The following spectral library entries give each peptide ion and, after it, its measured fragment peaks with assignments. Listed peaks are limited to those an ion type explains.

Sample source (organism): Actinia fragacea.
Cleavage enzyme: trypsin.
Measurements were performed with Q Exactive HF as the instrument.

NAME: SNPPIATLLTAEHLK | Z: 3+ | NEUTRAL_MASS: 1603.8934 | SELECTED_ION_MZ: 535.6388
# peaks
'102.055' '13' = imm E
'110.071' '68' = imm H
'129.102' '36' = y1-H2O
'130.086' '12' = y1-NH3
'147.112' '35' = y1
'174.087' '32' = a2
'183.149' '55' = internal-PI-CO
'185.055' '57' = b2-NH3
'199.180' '71' = internal-LL-CO
'202.081' '86' = b2
'211.144' '27' = internal-PI
'215.138' '11' = internal-TL
'227.175' '52' = internal-LL
'251.149' '15' = internal-HL
'260.196' '44' = y2
'282.180' '12' = internal-PIA
'308.195' '20' = internal-PPI
'349.694' '10' = y6++
'379.232' '22' = internal-PPIA
'397.255' '25' = y3
'439.192' '11' = internal-TAEH
'480.280' '30' = internal-PPIAT
'526.296' '22' = y4
'593.363' '42' = internal-PPIATL
'597.333' '43' = y5
'644.880' '12' = y12-H2O++
'653.889' '17' = y12++
'698.380' '89' = y6
'702.412' '100' = y13++
'811.465' '38' = y7
'924.543' '16' = y8
'1025.592' '14' = y9
'1096.633' '28' = y10
$$$$
ID confidence: 99%

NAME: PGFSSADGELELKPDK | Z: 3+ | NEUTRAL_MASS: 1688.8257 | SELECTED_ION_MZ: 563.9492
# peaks
'102.055' '41' = imm E
'120.081' '65' = imm F
'127.086' '13' = a2
'129.102' '91' = y1-H2O
'130.086' '23' = y1-NH3
'147.112' '45' = y1
'155.081' '55' = b2
'159.076' '9' = internal-SA
'177.102' '13' = internal-GF-CO
'185.092' '12' = internal-PD-CO
'187.071' '19' = internal-AD
'205.097' '10' = internal-GF
'213.087' '8' = internal-PD
'215.139' '12' = internal-EL-CO
'242.186' '13' = internal-LK
'243.133' '15' = internal-EL
'262.139' '12' = y2
'302.098' '9' = internal-DGE
'302.149' '15' = b3
'341.181' '15' = y3-H2O
'356.205' '8' = y6-H2O++
'359.191' '100' = y3
'371.170' '8' = b4-H2O
'389.181' '13' = b4
'421.750' '11' = y7++
'458.201' '9' = b5-H2O
'487.286' '31' = y4
'529.238' '9' = b6-H2O
'547.248' '10' = b6
'600.370' '30' = y5
'662.275' '21' = b7
'694.845' '15' = y13++
'711.402' '13' = y6-H2O
'719.296' '9' = b8
'729.411' '42' = y6
'842.496' '34' = y7
'848.340' '31' = b9
'1028.559' '14' = y9
'1143.587' '14' = y10
$$$$
ID confidence: 99%

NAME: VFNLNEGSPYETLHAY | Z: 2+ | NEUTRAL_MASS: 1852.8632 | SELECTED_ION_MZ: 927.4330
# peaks
'110.071' '25' = imm H
'120.081' '70' = imm F
'136.075' '15' = imm Y
'200.139' '30' = internal-NL-CO
'209.103' '15' = internal-HA
'219.148' '60' = a2
'228.134' '28' = internal-NL
'244.092' '12' = internal-NE
'247.143' '53' = b2
'262.118' '37' = internal-FN
'342.176' '10' = internal-NLN
'361.185' '100' = b3
'375.201' '16' = internal-FNL
'390.176' '64' = y3
'446.274' '12' = a4
'471.220' '8' = internal-NLNE
'474.269' '12' = b4
'503.259' '11' = y4
'604.306' '27' = y5
'717.350' '8' = b6
'733.348' '12' = y6
'741.354' '19' = internal-PYETLH
'993.463' '70' = y8
'1080.498' '16' = y9
'1137.514' '51' = y10
'1248.545' '9' = y11-H2O
'1266.557' '22' = y11
'1363.578' '11' = y12-NH3
'1380.602' '43' = y12
'1493.674' '13' = y13
'1607.719' '7' = y14
$$$$
ID confidence: 99%